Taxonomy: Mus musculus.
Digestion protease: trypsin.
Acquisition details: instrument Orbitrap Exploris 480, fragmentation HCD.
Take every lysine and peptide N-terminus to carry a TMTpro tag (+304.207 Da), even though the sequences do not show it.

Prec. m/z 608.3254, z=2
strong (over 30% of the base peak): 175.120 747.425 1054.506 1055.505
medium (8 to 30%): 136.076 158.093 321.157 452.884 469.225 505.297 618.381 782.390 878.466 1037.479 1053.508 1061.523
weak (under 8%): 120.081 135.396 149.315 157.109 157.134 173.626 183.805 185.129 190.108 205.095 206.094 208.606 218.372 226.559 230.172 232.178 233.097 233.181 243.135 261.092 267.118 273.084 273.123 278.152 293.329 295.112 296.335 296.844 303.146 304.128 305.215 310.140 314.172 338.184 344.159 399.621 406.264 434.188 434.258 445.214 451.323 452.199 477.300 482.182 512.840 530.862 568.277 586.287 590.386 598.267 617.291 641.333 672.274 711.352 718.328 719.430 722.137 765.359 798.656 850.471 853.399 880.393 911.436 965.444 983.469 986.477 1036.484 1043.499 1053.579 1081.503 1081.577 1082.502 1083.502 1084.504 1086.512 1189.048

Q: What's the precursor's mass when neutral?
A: It comes to 1214.636 Da, via (m/z − 1.00728) × 2.

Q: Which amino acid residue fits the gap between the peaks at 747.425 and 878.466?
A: The separation is 131.041, consistent with methionine (M) at residue mass 131.040.

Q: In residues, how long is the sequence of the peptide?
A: 7 residues.

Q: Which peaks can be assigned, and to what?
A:
- b4, 747.425
- y1, 175.120
- y3, 469.225
- imm. Y, 136.076
- y6, 782.390
- y2-NH3, 321.157
- b2, 505.297
- b3, 618.381
- b5, 878.466
- y1-NH3, 158.093
- b1, 434.258
- int. ALE, 314.172
- y2, 338.184
- y3-NH3, 452.199
- y5, 711.352
- a4, 719.430
- y4, 598.267
- a3, 590.386
- a5, 850.471
- a1, 406.264
- a2, 477.300
- int. ALEM, 445.214
- y6-NH3, 765.359
- tag ion, 305.215
- y1-H2O, 157.109

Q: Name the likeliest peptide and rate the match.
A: {"EALEMYR": "high"}

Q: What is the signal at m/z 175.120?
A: mz=175.120; ion=y1; description=the last residue (R), charge 1+

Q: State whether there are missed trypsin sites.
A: It has none.

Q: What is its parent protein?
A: Diacylglycerol kinase zeta (Dgkz, Q80UP3), residues 336 to 342.

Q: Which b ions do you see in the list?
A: b1, b2, b3, b4 and b5.